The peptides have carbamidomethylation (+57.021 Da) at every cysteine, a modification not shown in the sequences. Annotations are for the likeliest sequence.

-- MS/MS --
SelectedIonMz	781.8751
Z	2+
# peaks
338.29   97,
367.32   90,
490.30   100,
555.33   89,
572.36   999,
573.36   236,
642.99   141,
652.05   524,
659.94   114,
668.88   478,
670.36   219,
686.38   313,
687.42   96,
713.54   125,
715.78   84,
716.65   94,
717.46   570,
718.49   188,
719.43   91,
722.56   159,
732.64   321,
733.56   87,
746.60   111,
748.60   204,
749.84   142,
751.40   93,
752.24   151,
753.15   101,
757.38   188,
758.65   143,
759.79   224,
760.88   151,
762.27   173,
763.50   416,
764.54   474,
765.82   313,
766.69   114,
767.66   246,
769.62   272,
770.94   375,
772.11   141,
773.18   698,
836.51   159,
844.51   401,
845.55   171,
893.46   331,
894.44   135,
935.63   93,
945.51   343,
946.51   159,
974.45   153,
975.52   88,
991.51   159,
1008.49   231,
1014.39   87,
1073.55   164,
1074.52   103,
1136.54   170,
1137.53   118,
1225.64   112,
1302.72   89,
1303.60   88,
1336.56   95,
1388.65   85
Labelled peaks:
- 338.29: y2+
- 490.30: b4+
- 555.33: y4-NH3+
- 572.36: y4+
- 573.36: y4+ iso1
- 652.05: y11++
- 686.38: y5+
- 687.42: y5+ iso1
- 757.38: y6+
- 773.18: prec-H2O++
- 844.51: y7+
- 845.55: y7+ iso1
- 945.51: y8+
- 946.51: y8+ iso1
- 974.45: b9-NH3+
- 975.52: b9-NH3+ iso1
- 991.51: b9+
- 1073.55: y9+
- 1074.52: y9+ iso1
- 1225.64: b11+
- 1302.72: y11+
- 1303.60: y11+ iso1
- 1388.65: b12+
Proposed sequence: FINDQTSANPHYR 90%
Modifications: none; Formula: C68H99N21O22; Theoretical neutral mass: 1561.7274 Da; Precursor error: +5.3 ppm; Matched intensity: 40%; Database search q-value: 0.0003

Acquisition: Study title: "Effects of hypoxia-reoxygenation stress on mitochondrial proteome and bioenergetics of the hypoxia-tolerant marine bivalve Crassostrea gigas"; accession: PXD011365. Sample species: Magallana gigas. Sample conditions: material: gill mitochondria; extract: phosphoprotein-enriched mitochondrial proteins. Digested with trypsin. Expect fragment mass errors of up to 0.5 m/z.